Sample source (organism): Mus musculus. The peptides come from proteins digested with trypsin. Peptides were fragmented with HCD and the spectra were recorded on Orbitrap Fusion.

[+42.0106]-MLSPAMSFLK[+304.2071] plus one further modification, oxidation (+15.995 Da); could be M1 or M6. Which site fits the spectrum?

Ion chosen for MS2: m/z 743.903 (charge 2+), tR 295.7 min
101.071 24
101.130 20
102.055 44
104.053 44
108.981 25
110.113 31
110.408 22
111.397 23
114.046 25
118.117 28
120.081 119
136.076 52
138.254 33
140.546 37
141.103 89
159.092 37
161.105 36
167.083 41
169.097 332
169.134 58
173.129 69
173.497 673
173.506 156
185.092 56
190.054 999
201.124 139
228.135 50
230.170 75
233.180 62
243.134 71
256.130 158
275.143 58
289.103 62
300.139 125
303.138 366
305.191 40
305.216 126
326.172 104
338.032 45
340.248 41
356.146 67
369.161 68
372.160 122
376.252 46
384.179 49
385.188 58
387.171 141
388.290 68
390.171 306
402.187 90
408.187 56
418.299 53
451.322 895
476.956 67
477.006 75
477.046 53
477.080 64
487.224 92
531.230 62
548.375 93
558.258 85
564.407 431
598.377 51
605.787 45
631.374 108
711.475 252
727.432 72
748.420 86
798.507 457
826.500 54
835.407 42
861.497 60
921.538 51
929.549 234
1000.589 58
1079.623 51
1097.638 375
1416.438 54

Localization to M1 is in line with b1 at 190.054, b2 at 303.138 and y7 at 1097.638; localization to M6 is not. M1 bears the modification, and the peptide is [+42.0106]-M[+15.9949]LSPAMSFLK[+304.2071].

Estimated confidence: high
Marked peaks: 190.054 -> b1; 451.322 -> y1; 798.507 -> y4; 564.407 -> y2; 1097.638 -> y7; 303.138 -> b2; 169.097 -> int. PA; 390.171 -> b3; 711.475 -> y3; 929.549 -> y5; 256.130 -> int. SPA; 387.171 -> int. SPAM; 201.124 -> int. LS; 305.216 -> intact tag; 300.139 -> int. PAM; 372.160 -> b3-H2O; 120.081 -> imm. F; 326.172 -> b3-CH4SO; 487.224 -> b4; 141.103 -> int. PA-CO; 558.258 -> b5; 173.129 -> int. LS-CO; 275.143 -> a2; 1000.589 -> y6; 185.092 -> int. SP; 1079.623 -> y7-H2O; 104.053 -> imm. M; 167.083 -> int. SP-H2O